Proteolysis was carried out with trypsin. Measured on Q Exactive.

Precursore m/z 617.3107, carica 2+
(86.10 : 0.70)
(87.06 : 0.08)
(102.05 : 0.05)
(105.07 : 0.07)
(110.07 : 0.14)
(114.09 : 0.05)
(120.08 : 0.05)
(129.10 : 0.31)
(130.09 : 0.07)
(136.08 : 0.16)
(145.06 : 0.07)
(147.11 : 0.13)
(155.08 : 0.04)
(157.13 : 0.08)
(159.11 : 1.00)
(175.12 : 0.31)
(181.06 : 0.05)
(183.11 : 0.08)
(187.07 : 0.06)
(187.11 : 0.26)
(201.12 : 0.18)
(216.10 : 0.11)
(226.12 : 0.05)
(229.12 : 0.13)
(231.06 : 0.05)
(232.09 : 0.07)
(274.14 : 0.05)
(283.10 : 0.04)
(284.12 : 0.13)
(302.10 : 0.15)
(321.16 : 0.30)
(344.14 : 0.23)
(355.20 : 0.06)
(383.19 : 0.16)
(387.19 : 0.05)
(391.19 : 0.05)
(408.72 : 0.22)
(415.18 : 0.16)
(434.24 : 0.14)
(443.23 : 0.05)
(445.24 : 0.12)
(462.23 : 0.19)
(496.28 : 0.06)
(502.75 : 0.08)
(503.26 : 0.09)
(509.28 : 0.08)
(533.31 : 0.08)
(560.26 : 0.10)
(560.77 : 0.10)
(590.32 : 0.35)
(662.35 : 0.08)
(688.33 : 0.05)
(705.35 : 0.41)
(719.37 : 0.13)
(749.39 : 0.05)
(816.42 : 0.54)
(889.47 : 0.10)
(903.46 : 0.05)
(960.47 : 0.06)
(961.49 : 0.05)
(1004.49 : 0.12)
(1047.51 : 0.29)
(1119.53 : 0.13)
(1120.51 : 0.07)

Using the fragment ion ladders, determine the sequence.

Precursor neutral mass is 1232.607 Da (m/z 617.3107, charge state 2+).

Start at 19.018 (water plus a proton) and follow the y series from the C-terminus:
y1 147.11: +128.09 = K
y 321.16: +174.05 = a mass that would fit S + S
y 434.24: +113.08 = L/I
y 533.31: +99.07 = V
y 662.35: +129.04 = E
y 719.37: +57.02 = G
y 816.42: +97.05 = P
y 903.46: +87.04 = S
y 960.47: +57.01 = G
y 1047.51: +87.04 = S
Final y -> MH+: 186.10 = a gap, perhaps S + V

b ladder, read from the N-terminal end, beginning with a proton (1.007):
b2 187.11: +186.10 = a gap, perhaps S + V
b3 274.14: +87.03 = S

Combined: <gap 186.10>SGSPGEVL<gap 174.05>K. These steps give only the mass of each gap. L is written for L/I.

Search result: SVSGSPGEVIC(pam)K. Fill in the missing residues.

186.10: SV, 186.100 by calculation
174.05: C(pam), 174.046 by calculation
Peptide mass: 1232.607 Da (calculated).

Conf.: 90%
Ions assigned: [(86.10, "immonium L/I"), (102.05, "immonium E"), (129.10, "y1-H2O"), (130.09, "y1-NH3"), (145.06, "int(SG)"), (147.11, "y1"), (155.08, "int(PG)"), (159.11, "a2"), (187.07, "int(GE)"), (187.11, "b2"), (201.12, "int(EV-CO)"), (229.12, "int(EV)"), (232.09, "int(SGS)"), (274.14, "b3"), (284.12, "int(PGE)"), (321.16, "y2"), (383.19, "int(PGEV)"), (408.72, "y7++"), (434.24, "y3"), (443.23, "y8-H2O++"), (496.28, "int(PGEVI)"), (533.31, "y4"), (662.35, "y5"), (719.37, "y6"), (816.42, "y7"), (903.46, "y8"), (960.47, "y9"), (1047.51, "y10")]